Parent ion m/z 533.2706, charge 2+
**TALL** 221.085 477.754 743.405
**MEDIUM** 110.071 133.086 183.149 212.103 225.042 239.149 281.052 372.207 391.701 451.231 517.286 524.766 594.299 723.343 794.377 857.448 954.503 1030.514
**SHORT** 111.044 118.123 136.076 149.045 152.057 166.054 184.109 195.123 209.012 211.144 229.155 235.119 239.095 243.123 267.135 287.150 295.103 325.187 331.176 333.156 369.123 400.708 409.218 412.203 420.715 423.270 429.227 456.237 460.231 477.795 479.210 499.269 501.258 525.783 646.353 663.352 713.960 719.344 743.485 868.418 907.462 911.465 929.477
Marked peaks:
325.187: b4-H2O
409.218: y3
594.299: y6
723.343: y7
794.377: y8
907.462: y9
Suggested sequence: SAIAEGGASRF - 90%
Modifications: none
Matched intensity: 12%
Backbone bonds with an ion: 5 of 10
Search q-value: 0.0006
Protein's organism: Homo sapiens

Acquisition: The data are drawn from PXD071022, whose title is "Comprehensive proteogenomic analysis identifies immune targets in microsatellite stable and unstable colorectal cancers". The sample under study is from Homo sapiens. Experimental condition: material: primary tumor tissue (rectum); clinical group: rectum adenocarcinoma; extract: HLA class I peptides (W6/32 immunoprecipitation). Enzyme: none (no digestion step). Analysis was carried out on Orbitrap Ascend.